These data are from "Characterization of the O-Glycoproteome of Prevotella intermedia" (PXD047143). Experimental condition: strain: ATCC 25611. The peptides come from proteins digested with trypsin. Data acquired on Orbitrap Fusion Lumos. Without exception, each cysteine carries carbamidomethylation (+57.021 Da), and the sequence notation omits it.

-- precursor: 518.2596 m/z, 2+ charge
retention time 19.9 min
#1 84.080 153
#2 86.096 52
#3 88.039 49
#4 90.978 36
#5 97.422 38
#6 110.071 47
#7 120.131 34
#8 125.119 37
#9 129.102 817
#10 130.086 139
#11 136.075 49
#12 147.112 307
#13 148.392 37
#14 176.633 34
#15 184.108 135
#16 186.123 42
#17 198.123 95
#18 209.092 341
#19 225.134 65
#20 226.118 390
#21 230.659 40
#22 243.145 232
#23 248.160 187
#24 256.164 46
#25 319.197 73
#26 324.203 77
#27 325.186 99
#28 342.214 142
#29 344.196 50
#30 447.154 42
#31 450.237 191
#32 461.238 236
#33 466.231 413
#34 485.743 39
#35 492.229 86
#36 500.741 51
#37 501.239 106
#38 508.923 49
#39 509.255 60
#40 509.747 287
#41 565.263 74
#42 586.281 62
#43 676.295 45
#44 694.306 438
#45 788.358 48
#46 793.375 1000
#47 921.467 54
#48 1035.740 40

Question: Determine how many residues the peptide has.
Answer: 9 residues long.

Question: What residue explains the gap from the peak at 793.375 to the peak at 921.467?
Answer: The peaks are 128.092 apart, matching lysine (K) with residue mass 128.095.

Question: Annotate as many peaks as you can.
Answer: 793.375 [y7], 129.102 [y1-H2O], 694.306 [y6], 226.118 [b2-NH3], 147.112 [y1], 509.747 [parent-NH3(2+)], 461.238 [y8(2+)], 243.145 [b2], 450.237 [y4], 248.160 [y2], 84.080 [immonium K-NH3], 342.214 [b3], 130.086 [y1-NH3], 325.186 [b3-NH3], 324.203 [b3-H2O], 565.263 [y5], 319.197 [y3], 225.134 [b2-H2O], 586.281 [b5], 509.255 [parent-H2O(2+)], 921.467 [y8], 88.039 [immonium D], 788.358 [b7], 676.295 [y6-H2O], 447.154 [internal-EDMA]

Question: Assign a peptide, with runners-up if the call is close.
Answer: NKVEDMATK, secure, 99%

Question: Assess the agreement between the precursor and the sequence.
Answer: theoretical_mz=518.2606; error=-1.9 ppm.

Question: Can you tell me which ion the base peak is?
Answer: Identity of m/z 793.375: y7 - the last 7 residues (VEDMATK), charge 1+.

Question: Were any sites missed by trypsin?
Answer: 1, after K2.